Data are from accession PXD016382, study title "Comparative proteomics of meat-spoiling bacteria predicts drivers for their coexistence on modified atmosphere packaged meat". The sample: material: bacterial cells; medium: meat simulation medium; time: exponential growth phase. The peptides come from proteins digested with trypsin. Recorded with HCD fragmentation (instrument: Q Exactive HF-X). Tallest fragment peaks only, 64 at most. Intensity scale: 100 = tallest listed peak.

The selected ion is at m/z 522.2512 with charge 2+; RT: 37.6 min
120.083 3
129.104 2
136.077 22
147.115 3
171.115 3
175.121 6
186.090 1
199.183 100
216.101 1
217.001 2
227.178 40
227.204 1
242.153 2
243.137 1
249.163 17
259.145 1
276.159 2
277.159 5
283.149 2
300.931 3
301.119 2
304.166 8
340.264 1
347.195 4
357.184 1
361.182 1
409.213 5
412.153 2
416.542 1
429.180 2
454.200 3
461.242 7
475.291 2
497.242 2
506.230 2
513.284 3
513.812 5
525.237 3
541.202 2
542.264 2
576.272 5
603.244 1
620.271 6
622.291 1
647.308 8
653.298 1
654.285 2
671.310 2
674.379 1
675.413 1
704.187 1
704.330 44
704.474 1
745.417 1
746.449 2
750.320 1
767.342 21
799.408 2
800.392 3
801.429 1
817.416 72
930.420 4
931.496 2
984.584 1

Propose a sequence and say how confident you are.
{"LYFNSDER": "99%"}

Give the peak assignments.
136.077 Imm-Y, 767.342 y6+, 249.163 a2+, 304.166 y2+, 175.121 y1+, 620.271 y5+, 277.159 b2+, 120.083 Imm-F, 506.230 y4+, 750.320 y6-NH3+, 603.244 y5-NH3+, 259.145 b2-H2O+

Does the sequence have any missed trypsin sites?
Missed sites: 0.

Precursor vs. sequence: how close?
The deviation from the calculated m/z of 522.2433 is +15.2 ppm.